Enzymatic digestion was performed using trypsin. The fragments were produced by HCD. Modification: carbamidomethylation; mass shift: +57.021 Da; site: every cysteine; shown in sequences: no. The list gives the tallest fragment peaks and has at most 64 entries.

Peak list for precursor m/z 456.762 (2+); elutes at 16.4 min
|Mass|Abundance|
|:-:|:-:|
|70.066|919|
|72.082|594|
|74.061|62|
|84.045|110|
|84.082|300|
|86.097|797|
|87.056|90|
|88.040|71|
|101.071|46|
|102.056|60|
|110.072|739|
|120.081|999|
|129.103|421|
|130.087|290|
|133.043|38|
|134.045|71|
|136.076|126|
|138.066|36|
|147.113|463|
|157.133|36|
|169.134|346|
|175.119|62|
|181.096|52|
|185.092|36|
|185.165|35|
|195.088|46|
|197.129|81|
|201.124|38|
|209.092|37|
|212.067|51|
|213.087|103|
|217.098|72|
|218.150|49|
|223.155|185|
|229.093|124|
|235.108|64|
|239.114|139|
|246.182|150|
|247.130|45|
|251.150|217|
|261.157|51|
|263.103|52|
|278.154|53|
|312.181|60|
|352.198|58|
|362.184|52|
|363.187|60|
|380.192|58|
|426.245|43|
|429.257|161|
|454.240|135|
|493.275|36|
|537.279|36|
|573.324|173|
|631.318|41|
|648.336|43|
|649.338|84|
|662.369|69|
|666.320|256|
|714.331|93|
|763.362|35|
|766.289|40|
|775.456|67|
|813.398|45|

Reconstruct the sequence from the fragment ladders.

Charge 2+ and m/z 456.762 put the neutral mass of the precursor at 911.509 Da.

y series, C-terminal end first, starting from the mass of water plus a proton (19.018):
y1 147.113: +128.095 = K
y2 246.182: +99.069 = V
y(n) 662.369: +416.187 = a gap, not read here
y(n) 775.456: +113.087 = L/I
Difference between MH+ and the last y ion: 137.06 = H

Series: b; read from: N-terminus; start: a proton (1.007):
b2 251.150: +250.143 = a gap that may be H + L/I (this step gives no order)
b3 380.192: +129.042 = E
b4 493.275: +113.083 = L/I

b 493.275 plus y 246.182 differs from the neutral mass plus two protons by 174.07 = a gap consistent with S + S

Combined: HLEL[gap 174.07]VK. These steps give only the mass of each gap. Mass does not tell L from I, so L stands for either.

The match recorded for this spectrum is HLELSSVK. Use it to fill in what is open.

- SS: calculated 174.064, observed 174.07
Its calculated mass is 911.508 Da, and the precursor gives 911.509.

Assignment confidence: 99%
Interpreted peaks: [(72.082, "Imm-V"), (84.045, "Imm-E-H2O"), (84.082, "Imm-K-NH3"), (86.097, "Imm-L/I"), (102.056, "Imm-E"), (110.072, "Imm-H"), (129.103, "y1-H2O"), (130.087, "y1-NH3"), (147.113, "y1"), (223.155, "a2"), (246.182, "y2"), (251.150, "b2"), (352.198, "a3"), (362.184, "b3-H2O"), (380.192, "b3"), (493.275, "b4"), (649.338, "b6-H2O"), (662.369, "y6"), (775.456, "y7")]